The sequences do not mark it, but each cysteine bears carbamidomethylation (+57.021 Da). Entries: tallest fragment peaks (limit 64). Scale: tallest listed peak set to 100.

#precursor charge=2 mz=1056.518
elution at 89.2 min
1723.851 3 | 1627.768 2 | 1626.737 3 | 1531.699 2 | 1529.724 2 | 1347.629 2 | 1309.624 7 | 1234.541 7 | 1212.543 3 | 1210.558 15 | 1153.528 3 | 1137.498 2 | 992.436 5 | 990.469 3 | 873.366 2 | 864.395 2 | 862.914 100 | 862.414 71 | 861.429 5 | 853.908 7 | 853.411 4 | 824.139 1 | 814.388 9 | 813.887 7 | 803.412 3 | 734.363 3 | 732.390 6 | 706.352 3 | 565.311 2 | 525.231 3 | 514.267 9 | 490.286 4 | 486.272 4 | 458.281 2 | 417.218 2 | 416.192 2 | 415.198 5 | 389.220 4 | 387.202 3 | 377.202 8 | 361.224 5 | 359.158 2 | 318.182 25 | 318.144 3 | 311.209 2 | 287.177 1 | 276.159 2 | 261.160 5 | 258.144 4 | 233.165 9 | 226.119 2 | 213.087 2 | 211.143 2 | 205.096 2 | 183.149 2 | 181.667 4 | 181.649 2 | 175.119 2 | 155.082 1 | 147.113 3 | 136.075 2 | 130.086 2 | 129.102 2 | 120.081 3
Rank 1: LFGAPPGYVGYEEGGQLTEK
ID confidence: high, 99%
Modified residues: none
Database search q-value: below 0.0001
From protein: ATP-dependent Clp protease ATP-binding subunit ClpC1 (clpC1, P9WPC9)
Species: Mycobacterium tuberculosis
Order not fixed by the main ion series: L1-F2, G7-Y8, G14-Q16
Fragment ions:
862.914 y16++ 13C
862.414 y16++
318.182 b3+
1210.558 y11+
514.267 int PPGYV
233.165 a2+
814.388 y15++ 13C
377.202 y3+
1309.624 y12+
853.908 y16-NH3++
813.887 y15++
732.390 y7+
415.198 int PPGY
261.160 b2+
361.224 a4+
861.429 y8+
490.286 y4+
853.411 y16-H2O++
486.272 b5+
258.144 y2-H2O+
389.220 b4+
803.412 b8+
1153.528 y10+
120.081 immonium F
318.144 int PGY
990.469 y9+
147.113 y1+
1723.851 y16+
1626.737 y15+
130.086 y1-NH3+
276.159 y2+
136.075 immonium Y
565.311 b6-H2O+
129.102 y1-H2O+
1529.724 y14+
226.119 int GAP
205.096 int FG
155.082 int PG

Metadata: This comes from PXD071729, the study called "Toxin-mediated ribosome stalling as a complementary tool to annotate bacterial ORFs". This one is from Mycobacterium tuberculosis H37Rv. Proteins were subjected to digestion with trypsin. Run on Orbitrap Eclipse.